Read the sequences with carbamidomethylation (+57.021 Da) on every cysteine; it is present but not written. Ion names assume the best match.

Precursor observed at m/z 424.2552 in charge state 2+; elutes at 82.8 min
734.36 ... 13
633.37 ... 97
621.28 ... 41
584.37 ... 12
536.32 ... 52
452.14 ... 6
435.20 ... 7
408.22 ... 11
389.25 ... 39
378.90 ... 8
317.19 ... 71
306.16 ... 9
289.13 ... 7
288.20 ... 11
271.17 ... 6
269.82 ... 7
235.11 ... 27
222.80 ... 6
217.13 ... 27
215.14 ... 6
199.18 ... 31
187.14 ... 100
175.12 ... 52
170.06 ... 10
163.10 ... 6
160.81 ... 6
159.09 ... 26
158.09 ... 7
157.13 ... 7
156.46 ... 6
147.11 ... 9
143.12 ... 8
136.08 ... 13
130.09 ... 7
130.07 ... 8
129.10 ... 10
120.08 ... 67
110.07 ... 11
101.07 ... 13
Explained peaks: 175.12 y1 | 288.20 y2 | 389.25 y3 | 536.32 y4 | 633.37 y5 | 317.19 y5++ | 215.14 b2 | 158.09 y1-NH3 | 271.17 y2-NH3 | 187.14 a2 | 120.08 immonium F
Assignment: TLPFTLR, probability 99%
Modifications: none | Monoisotopic mass: 846.4963 Da | Precursor error: -0.6 ppm | Explained intensity: 59% | Bond coverage: 5 of 6 | Protein match: Stonin-2 (STON2, Q8WXE9) | Position in protein: 685-691

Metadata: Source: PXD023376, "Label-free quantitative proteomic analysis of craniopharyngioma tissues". Species: Homo sapiens. The sample: material: tumor tissue; clinical group: papillary craniopharyngioma. Proteins were subjected to digestion with trypsin. Mass spectrometer: Q Exactive Plus. Fragmentation method: HCD.